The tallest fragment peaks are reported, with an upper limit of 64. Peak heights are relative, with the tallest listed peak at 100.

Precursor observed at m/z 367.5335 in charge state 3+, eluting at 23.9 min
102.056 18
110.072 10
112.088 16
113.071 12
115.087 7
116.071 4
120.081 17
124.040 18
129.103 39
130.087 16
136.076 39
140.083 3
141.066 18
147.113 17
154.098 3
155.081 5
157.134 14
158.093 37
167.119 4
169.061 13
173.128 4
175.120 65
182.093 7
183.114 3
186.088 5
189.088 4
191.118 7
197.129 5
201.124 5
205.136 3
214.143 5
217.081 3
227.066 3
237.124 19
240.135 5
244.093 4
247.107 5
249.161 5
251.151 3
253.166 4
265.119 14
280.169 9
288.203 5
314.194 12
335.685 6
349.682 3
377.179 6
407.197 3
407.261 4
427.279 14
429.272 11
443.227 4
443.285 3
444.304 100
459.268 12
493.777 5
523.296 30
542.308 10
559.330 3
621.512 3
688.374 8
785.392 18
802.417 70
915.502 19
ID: NAINEDLRR
Match probability: 99%
Formula: C44H77N17O16 | Calculated mass: 1099.5734 Da | Mass error: +4.8 ppm | Bond coverage: 7 of 8 | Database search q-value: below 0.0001 | Order not fixed by the main ion series: L7-R8
Fragment ions:
immonium E: 102.056
immonium R-NH3: 112.088
a2: 158.093
b2-NH3: 169.061
y1: 175.120
b2: 186.088
y3-NH3++: 214.143
NE internal: 244.093
y4++: 280.169
y2-NH3: 314.194
y5-H2O++: 335.685
y3-NH3: 427.279
y3: 444.304
y8++: 493.777
y4-NH3: 542.308
y4: 559.330
y5: 688.374
y6-NH3: 785.392
y6: 802.417
y7: 915.502

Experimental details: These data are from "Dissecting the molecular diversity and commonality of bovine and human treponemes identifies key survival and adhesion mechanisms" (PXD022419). The sample: material: cell pellet. The protein sample was treated with trypsin for digestion. Acquisition was done on Q Exactive.